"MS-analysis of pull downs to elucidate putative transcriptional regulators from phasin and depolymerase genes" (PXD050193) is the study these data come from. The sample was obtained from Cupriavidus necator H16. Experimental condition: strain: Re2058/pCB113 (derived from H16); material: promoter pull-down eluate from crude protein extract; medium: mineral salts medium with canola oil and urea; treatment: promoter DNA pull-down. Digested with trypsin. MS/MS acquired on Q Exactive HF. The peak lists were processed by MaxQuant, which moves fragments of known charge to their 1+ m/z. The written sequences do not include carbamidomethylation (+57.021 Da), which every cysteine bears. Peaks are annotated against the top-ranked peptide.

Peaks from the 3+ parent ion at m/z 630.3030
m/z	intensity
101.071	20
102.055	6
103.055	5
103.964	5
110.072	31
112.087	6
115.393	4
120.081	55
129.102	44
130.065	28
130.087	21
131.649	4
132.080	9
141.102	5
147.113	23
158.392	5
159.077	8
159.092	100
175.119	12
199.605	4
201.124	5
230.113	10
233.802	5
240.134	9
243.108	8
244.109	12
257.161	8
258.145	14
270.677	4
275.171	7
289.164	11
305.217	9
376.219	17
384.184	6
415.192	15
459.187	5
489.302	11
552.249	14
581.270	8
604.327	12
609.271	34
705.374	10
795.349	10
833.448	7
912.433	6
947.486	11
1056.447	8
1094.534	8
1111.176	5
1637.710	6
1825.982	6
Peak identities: y(1) = 147.113 | y(2) = 275.171 | y(3) = 376.219 | y(4) = 489.302 | y(5) = 604.327 | y(6) = 705.374 | y(8) = 947.486 | y(9) = 1094.534 | b(3) = 415.192 | b(4) = 552.249 | b(5) = 609.271 | b(6) = 795.349 | b(8) = 1056.447 | y(1)-H2O = 129.102 | y(1)-NH3 = 130.087 | y(2)-H2O = 257.161 | y(2)-NH3 = 258.145 | int. QT = 230.113 | int. NQ = 243.108 | int. GW = 244.109 | Imm-Q = 101.071 | Imm-E = 102.055 | Imm-H = 110.072 | Imm-R-NH3 = 112.087 | Imm-F = 120.081 | Imm-W = 159.092
Best candidate: REEHGWFNQTDLTQK [0.99]
PTMs: none | Formula: C82H121N25O27 | Calculated monoisotopic mass: 1887.8864 Da | Explained intensity: 74% | Backbone bonds with an ion: 12 of 14 | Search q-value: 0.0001 | Order not fixed by the main ion series: R1-E3